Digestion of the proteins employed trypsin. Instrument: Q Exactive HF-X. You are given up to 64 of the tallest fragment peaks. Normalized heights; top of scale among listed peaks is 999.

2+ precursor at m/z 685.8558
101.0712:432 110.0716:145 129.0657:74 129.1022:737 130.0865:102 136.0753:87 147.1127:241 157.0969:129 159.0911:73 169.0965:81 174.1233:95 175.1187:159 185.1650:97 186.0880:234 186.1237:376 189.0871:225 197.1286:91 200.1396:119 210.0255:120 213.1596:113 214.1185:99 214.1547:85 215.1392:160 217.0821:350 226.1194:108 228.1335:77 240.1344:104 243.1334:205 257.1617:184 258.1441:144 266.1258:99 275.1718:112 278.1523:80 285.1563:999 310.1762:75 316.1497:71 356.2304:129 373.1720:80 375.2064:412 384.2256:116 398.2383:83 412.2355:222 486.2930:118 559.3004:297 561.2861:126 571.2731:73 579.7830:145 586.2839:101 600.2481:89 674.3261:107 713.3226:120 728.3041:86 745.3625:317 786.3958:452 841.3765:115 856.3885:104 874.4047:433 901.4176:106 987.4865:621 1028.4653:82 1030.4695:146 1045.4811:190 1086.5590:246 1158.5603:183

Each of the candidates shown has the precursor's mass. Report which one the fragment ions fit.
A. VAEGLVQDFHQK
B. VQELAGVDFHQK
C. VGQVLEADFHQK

Answer: C

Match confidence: 0.99
Matched peaks: {"101.0712": "immonium Q", "110.0716": "immonium H", "129.1022": "a2", "130.0865": "y1-NH3", "147.1127": "y1", "157.0969": "b2", "185.1650": "int VL-CO", "186.0880": "int GQ", "200.1396": "int QV-CO", "213.1596": "int VL", "215.1392": "int LE-CO", "228.1335": "int QV", "243.1334": "int LE", "257.1617": "a3", "258.1441": "y2-NH3", "266.1258": "int HQ", "275.1718": "y2", "285.1563": "b3", "356.2304": "a4", "384.2256": "b4", "398.2383": "int GQVL", "412.2355": "y3", "559.3004": "y4", "674.3261": "y5", "745.3625": "y6", "856.3885": "y7-H2O", "874.4047": "y7", "987.4865": "y8", "1086.5590": "y9"}